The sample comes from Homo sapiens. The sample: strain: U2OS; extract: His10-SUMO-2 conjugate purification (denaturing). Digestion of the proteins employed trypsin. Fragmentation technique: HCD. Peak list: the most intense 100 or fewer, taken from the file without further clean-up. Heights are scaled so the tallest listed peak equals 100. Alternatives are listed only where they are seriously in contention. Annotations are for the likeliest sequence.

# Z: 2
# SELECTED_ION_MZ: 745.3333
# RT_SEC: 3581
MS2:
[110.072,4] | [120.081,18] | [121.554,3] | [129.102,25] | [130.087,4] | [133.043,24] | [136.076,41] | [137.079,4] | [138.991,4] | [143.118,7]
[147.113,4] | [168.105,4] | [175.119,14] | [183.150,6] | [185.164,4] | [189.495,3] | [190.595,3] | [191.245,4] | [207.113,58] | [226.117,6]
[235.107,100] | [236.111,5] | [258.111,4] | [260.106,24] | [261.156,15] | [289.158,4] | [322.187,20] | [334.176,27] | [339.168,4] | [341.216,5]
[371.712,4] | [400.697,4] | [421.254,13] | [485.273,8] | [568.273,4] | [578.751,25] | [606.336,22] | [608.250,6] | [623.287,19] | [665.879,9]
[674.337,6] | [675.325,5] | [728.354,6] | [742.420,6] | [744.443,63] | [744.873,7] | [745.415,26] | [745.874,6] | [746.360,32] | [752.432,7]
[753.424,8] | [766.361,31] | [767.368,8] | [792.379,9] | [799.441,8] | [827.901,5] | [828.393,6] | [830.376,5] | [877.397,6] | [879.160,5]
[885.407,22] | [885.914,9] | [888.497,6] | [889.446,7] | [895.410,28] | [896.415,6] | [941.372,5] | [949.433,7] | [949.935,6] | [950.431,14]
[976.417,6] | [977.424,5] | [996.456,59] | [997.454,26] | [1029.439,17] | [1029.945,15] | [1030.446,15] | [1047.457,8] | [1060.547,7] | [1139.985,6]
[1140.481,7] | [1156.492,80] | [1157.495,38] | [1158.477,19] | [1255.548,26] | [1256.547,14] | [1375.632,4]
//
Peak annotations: y1 175.12; y2 322.19; y3 421.25; y5 606.34; y6 766.36; y7 895.41; y8 996.46; y9 1156.49; y9^2+ 578.75; y10 1255.55; b2 235.11; b3 334.18; y7-18 877.40; a2 207.11; int(VC[+57.0215]) 260.11; imm(F) 120.08; imm(C(cam)) 133.04; b2 isotope 236.11; y6 isotope 767.37; y7 isotope 896.42; y8 isotope 997.45; y9 isotope 1157.50; y10 isotope 1256.55
Hits:
  SFVC[+57.0215]TEC[+57.0215]GQVFR 99%
Molecular formula: C63H96N18O20S2; Monoisotopic mass: 1488.6490 Da; Mass error: +2.1 ppm; Bonds covered: 9 of 11; Organism: Homo sapiens; Order not shown by the fragments: S1-F2, G8-Q9